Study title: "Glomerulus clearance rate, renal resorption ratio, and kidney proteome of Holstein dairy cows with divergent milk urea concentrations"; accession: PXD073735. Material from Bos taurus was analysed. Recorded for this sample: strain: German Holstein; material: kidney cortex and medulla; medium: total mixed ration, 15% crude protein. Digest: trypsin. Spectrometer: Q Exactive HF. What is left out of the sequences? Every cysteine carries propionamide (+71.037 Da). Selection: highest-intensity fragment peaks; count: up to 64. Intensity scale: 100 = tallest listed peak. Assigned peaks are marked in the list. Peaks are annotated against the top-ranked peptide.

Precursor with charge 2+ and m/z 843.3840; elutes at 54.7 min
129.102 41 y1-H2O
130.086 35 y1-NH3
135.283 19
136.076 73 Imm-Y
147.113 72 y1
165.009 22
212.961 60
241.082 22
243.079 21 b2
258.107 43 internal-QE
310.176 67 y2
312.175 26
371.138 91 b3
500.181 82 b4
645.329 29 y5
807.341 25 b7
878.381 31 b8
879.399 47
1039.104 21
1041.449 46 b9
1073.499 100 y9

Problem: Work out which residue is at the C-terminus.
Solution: K = lysine.

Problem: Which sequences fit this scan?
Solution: (pyro)-QMQEIGHAYYTAYK
How sure: 0.99

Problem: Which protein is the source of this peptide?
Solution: Annexin A3 (ANXA3, Q3SWX7), residues 124 to 137 (shared; other genes: 1).